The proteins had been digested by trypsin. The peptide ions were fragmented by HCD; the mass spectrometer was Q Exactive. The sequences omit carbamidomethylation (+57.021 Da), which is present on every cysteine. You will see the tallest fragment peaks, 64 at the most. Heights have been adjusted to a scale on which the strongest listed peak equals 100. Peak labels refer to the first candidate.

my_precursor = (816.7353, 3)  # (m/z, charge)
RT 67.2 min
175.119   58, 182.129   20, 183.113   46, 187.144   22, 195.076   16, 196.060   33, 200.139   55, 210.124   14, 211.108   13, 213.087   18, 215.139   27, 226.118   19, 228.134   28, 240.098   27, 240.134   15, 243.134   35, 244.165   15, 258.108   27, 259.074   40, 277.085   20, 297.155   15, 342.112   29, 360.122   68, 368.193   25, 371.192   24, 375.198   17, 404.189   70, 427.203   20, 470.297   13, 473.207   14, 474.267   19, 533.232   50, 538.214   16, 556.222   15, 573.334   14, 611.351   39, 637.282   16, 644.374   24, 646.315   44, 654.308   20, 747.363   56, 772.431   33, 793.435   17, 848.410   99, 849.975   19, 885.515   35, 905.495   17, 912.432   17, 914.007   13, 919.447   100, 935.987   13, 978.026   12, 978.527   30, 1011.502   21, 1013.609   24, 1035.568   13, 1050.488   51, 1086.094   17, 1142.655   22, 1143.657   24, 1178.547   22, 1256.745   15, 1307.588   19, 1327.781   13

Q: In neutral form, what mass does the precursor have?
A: First m/z − 1.00728, then × 3: 2447.184 Da.

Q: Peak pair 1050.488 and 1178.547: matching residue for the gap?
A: Gap 128.059: glutamine (Q), residue mass 128.059.

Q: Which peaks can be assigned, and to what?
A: 919.447 = y9, 848.410 = y8, 404.189 = y4, 175.119 = y1, 747.363 = y7, 200.139 = a2, 1050.488 = y10, 533.232 = y5, 646.315 = y6, 243.134 = internal-LE, 228.134 = b2, 215.139 = internal-TL, 240.098 = internal-EQ-H2O, 258.108 = internal-EQ, 371.192 = internal-LEQ, 187.144 = internal-TL-CO, 1178.547 = y11, 1011.502 = b9-NH3, 1307.588 = y12, 912.432 = b8-NH3, 556.222 = b5-NH3, 210.124 = b2-H2O, 470.297 = internal-KEVL, 211.108 = b2-NH3

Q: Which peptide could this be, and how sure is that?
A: QVEDTVKEVLEQMATTLEGGDR
Confidence: 99%
Other contenders: nothing close
Likely interfering peptide: EM[+15.9949]TLEQLEEALEKLQAVVAER, 3+, precursor 815.76. Ions: 277.085 = b2, 375.198 = y3, 474.267 = y4, 573.334 = y5, 644.374 = y6, 772.431 = y7, 885.515 = y8, 1013.609 = y9, 1142.655 = y10